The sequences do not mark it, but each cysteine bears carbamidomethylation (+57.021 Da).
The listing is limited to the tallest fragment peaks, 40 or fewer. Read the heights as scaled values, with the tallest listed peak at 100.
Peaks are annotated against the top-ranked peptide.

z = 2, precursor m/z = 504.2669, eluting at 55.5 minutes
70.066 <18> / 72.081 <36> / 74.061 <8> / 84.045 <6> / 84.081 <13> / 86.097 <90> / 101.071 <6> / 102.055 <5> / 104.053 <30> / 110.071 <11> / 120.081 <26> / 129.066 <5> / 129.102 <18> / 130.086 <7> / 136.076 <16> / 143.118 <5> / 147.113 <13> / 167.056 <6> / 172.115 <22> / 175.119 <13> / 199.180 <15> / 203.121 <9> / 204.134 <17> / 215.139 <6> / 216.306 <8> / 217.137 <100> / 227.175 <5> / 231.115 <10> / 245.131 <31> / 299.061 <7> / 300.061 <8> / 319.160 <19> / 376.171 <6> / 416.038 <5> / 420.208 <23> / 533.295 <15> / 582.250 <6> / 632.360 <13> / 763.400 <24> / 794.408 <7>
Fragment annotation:
m/z 72.08: imm(V)
m/z 74.06: imm(T)
m/z 84.08: imm(K-NH3)
m/z 86.10: imm(L/I)
m/z 104.05: imm(M)
m/z 129.10: y1-H2O
m/z 130.09: y1-NH3
m/z 147.11: y1
m/z 203.12: internal MV-CO
m/z 204.13: y2
m/z 215.14: internal IT
m/z 217.14: a2
m/z 231.12: internal MV
m/z 245.13: b2
m/z 319.16: y3
m/z 376.17: b3
m/z 420.21: y4
m/z 533.30: y5
m/z 632.36: y6
m/z 763.40: y7
Leading candidate: MIMVITDGK (prob. 99%)
Elemental formula: C43H78N10O13S2
Precursor error: +0.1 ppm
Matched intensity: 71%
Bond coverage: 7 of 8
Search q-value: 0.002
Precursor neutral mass: 1006.519 Da
Order not fixed by the main ion series: M1-I2

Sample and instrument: Digestion was done with trypsin. Data were collected with HCD fragmentation on Q Exactive HF-X.